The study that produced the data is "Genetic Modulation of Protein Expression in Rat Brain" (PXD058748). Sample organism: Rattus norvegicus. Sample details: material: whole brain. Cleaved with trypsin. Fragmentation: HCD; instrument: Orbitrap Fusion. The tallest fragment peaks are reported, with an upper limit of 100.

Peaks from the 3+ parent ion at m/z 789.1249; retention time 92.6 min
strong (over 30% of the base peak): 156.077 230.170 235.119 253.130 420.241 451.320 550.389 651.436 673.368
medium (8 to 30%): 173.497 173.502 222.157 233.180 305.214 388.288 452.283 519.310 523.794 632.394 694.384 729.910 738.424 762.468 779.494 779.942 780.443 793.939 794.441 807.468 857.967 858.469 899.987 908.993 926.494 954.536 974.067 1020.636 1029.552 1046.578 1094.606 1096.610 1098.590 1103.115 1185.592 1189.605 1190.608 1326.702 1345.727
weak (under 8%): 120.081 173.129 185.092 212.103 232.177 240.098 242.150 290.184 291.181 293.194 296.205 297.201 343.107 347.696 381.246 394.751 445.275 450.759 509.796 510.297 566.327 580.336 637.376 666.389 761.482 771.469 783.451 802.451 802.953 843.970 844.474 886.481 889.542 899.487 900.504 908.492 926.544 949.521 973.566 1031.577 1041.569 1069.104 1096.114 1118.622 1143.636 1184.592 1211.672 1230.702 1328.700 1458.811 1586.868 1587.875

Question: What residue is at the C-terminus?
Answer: That is lysine (K).

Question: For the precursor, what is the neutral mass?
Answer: 2364.353 Da, which is the difference m/z − 1.00728 multiplied by 3.

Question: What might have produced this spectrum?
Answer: [TMTpro]-DVLREELADLQQTVK[TMTpro] (high)

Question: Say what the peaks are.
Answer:
m/z 242.150: int LQ
m/z 305.214: intact tag
m/z 381.246: y(4)-H2O++
m/z 394.751: b(4)++
m/z 420.241: b(1)
m/z 445.275: y(5)-H2O++
m/z 450.759: b(5)-NH3++
m/z 451.320: y(1)
m/z 519.310: b(2)
m/z 523.794: b(6)++
m/z 550.389: y(2)
m/z 580.336: b(7)++
m/z 632.394: b(3)
m/z 651.436: y(3)
m/z 673.368: b(9)++
m/z 729.910: b(10)++
m/z 761.482: y(4)-H2O
m/z 762.468: y(4)-NH3
m/z 771.469: b(4)-NH3
m/z 779.494: y(4)
m/z 783.451: parent-NH3+++
m/z 793.939: b(11)++
m/z 794.441: b(11)++ isotope
m/z 857.967: b(12)++
m/z 858.469: b(12)++ isotope
m/z 889.542: y(5)-H2O
m/z 899.487: b(13)-H2O++
m/z 899.987: b(13)-NH3++
m/z 900.504: b(5)-NH3
m/z 908.492: b(13)++
m/z 908.993: b(13)++ isotope
m/z 949.521: b(14)-NH3++
m/z 973.566: y(14)++
m/z 974.067: y(14)++ isotope
m/z 1020.636: y(6)
m/z 1029.552: b(6)-NH3
m/z 1046.578: b(6)
m/z 1230.702: b(8)
m/z 1328.700: b(9)-NH3
m/z 1345.727: b(9)
m/z 1458.811: b(10)
m/z 1586.868: b(11)
m/z 1587.875: b(11) isotope

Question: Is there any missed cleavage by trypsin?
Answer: 1 (after R4).